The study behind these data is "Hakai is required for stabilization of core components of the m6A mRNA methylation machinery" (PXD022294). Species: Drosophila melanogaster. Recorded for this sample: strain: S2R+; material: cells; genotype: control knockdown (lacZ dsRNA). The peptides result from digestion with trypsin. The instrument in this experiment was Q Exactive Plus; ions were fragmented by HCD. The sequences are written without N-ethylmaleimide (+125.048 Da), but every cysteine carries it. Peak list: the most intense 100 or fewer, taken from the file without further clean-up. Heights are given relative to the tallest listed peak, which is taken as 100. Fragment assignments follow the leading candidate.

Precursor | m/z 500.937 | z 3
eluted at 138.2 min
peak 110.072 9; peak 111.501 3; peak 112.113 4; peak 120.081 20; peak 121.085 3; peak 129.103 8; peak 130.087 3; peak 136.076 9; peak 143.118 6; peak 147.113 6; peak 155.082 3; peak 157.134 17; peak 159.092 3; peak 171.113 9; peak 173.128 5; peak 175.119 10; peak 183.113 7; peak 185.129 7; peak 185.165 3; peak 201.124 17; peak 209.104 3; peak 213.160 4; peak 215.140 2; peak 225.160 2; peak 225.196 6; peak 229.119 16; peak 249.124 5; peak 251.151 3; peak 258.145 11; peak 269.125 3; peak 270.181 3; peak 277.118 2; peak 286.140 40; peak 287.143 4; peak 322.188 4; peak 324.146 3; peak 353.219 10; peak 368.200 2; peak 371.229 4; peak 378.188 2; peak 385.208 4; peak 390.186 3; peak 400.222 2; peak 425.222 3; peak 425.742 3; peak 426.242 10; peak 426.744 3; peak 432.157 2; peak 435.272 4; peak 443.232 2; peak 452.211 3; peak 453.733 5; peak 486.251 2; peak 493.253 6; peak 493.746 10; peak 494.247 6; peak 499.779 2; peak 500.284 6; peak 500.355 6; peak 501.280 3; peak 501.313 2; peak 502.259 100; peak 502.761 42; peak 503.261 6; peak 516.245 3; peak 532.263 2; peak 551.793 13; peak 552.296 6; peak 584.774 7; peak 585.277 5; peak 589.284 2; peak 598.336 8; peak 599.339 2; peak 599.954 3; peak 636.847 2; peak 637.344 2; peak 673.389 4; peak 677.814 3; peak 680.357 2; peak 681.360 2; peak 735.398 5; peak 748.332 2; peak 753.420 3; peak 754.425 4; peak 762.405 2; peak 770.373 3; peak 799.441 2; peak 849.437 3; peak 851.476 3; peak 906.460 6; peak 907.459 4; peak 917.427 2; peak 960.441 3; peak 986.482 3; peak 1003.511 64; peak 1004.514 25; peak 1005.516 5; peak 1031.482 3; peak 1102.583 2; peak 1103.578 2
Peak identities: [(110.072, "immonium H"), (120.081, "immonium F"), (121.085, "immonium F 13C"), (136.076, "immonium Y"), (143.118, "internal GL-CO"), (155.082, "internal PG"), (171.113, "internal GL"), (175.119, "y1"), (185.165, "internal LV-CO"), (201.124, "a2"), (213.160, "internal LV"), (229.119, "b2"), (258.145, "a3"), (269.125, "internal PGN"), (270.181, "internal GLV"), (286.140, "b3"), (287.143, "b3 13C"), (322.188, "y2"), (368.200, "y5++"), (385.208, "internal DGLV"), (425.222, "y6++"), (435.272, "y3"), (443.232, "b9-H2O++"), (453.733, "y7++"), (493.746, "y8-NH3++"), (494.247, "y8-NH3++ 13C"), (551.793, "y9++"), (552.296, "y9++ 13C"), (598.336, "y4"), (599.339, "y4 13C"), (636.847, "y11++"), (637.344, "y11++ 13C"), (735.398, "y5"), (849.437, "y6"), (906.460, "y7"), (907.459, "y7 13C"), (986.482, "y8-NH3"), (1003.511, "y8"), (1004.514, "y8 13C"), (1005.516, "y8 13C2"), (1102.583, "y9"), (1103.578, "y9 13C")]
ID: IDGLVPGNHYIFR (almost certain)
PTMs: none
Intensity explained: 50%
Backbone bonds with an ion: 11 of 12
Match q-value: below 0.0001
Measured neutral mass: 1499.789 Da
Residues the ladder does not order: I1-D2